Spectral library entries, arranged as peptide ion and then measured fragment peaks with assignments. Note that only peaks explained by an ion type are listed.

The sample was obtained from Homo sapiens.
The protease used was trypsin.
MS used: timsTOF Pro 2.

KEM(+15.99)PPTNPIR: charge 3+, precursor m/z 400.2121
385.252: 87 y3
387.171: 28 b3-H2O
405.181: 57 b3
499.296: 100 y4
502.228: 75 b4
600.339: 52 y5
679.374: 17 y6-H2O
682.312: 34 b6-H2O
697.395: 45 y6
776.441: 25 y7-H2O
ID confidence: 0.99

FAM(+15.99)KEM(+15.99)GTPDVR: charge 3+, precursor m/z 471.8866
257.158: 14 y2-NH3
274.188: 90 y2
389.212: 18 y3
469.244: 31 y4-NH3
486.264: 100 y4
524.759: 20 y9++
626.330: 12 y6-H2O
644.336: 48 y6
727.375: 40 y7-CH4SO
791.372: 38 y7
856.416: 80 y8-CH4SO
864.393: 29 b8-CH4SO
920.410: 36 y8
984.512: 28 y9-CH4SO
1048.506: 12 y9
1131.548: 34 y10-CH4SO
1195.550: 54 y10
1202.584: 73 y11-CH4SO
1266.582: 25 y11
ID confidence: 0.99

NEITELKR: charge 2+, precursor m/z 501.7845
286.184: 9 y2-NH3
416.300: 20 y3
435.762: 9 y7-H2O++
444.762: 11 y7++
492.776: 6 parent-H2O++
545.348: 11 y4
629.365: 10 y5-NH3
646.386: 58 y5
742.437: 5 y6-NH3
759.469: 100 y6
870.491: 10 y7-H2O
888.510: 5 y7
ID confidence: 0.90
Alternative assignments: NELTELKR (0.05)